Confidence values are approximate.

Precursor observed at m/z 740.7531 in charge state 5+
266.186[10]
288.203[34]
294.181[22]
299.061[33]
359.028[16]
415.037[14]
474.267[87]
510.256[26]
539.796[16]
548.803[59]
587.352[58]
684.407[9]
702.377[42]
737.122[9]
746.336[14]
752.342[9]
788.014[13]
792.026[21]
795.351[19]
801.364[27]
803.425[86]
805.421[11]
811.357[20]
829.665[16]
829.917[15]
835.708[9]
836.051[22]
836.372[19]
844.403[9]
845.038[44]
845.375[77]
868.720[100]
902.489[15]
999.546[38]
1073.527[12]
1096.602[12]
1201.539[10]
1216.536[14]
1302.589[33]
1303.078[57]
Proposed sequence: ATSLGRPEEEEDELAHRC(cam)SSFMAPPVTDLGELR (0.90)
Modified residues: carbamidomethylation on C18
Backbone bonds with an ion: 11 of 32
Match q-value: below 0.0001
From protein: Oxygen-dependent coproporphyrinogen-III oxidase, mitochondrial (CPOX, P36551)
Protein positions: 110-142
Order taken from the database: A1-S20, G30-E31, L32-R33
Peak labels: 288.20 -> y2 +LR; 474.27 -> y4 +GE; 587.35 -> y5 +L; 294.18 -> y5(2+); 702.38 -> y6 +D; 803.43 -> y7 +T; 902.49 -> y8 +V; 999.55 -> y9 +P; 1096.60 -> y10 +P; 548.80 -> y10(2+); 752.34 -> b20(3+); 1201.54 -> b21(2+) +F; 801.36 -> b21(3+); 845.04 -> b22(3+) +M; 1302.59 -> b23(2+) +A; 868.72 -> b23(3+); 539.80 -> y10-H2O(2+); 510.26 -> int(PPVTD); 845.38 -> b22(3+) isotope

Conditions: Organisms in this study: Homo sapiens and Mus musculus. Proteins were subjected to digestion with trypsin. Tandem mass spectra were obtained on Q Exactive.